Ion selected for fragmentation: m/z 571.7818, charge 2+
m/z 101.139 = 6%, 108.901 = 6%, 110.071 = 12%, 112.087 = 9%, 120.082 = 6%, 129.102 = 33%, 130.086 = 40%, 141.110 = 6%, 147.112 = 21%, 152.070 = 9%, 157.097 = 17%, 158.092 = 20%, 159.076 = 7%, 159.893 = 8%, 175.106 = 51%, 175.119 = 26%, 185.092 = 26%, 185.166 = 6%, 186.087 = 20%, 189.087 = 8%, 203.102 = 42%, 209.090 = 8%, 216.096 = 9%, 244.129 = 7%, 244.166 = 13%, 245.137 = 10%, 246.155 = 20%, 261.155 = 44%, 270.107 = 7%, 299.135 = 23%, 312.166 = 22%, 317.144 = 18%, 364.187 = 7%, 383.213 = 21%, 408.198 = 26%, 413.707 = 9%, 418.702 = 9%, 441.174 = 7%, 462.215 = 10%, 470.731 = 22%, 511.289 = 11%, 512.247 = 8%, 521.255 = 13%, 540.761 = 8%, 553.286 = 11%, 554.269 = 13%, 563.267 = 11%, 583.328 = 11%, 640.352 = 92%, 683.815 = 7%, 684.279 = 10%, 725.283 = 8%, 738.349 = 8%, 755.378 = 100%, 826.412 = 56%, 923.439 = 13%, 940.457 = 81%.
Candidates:
* TTNADGSIHAR | 99%
Modified residues: none
Chemical formula: C45H75N17O18
Matched intensity: 66%
Backbone bonds with an ion: 9 of 10
Protein: Cytochrome P450 (AXG93_4332s1080, A0A176W3V8)
Observed mass: 1141.549 Da
Order not shown by the fragments: S7-I8
Identified fragments:
110.071 immonium H
112.087 immonium R-NH3
158.092 y1-NH3
175.106 a2
175.119 y1
185.092 b2-H2O
186.087 internal-NA
203.102 b2
216.096 internal-TN
246.155 y2
299.135 b3-H2O
312.166 y6-NH3++
317.144 b3
383.213 y3
413.707 y8++
462.215 y9-NH3++
470.731 y9++
512.247 y10-H2O++
521.255 y10++
563.267 p-NH3++
583.328 y5
640.352 y6
738.349 y7-NH3
755.378 y7
826.412 y8
923.439 y9-NH3
940.457 y9

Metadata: Material from Marchantia polymorpha was analysed. Digested with trypsin. These are HCD spectra acquired on Q Exactive Plus.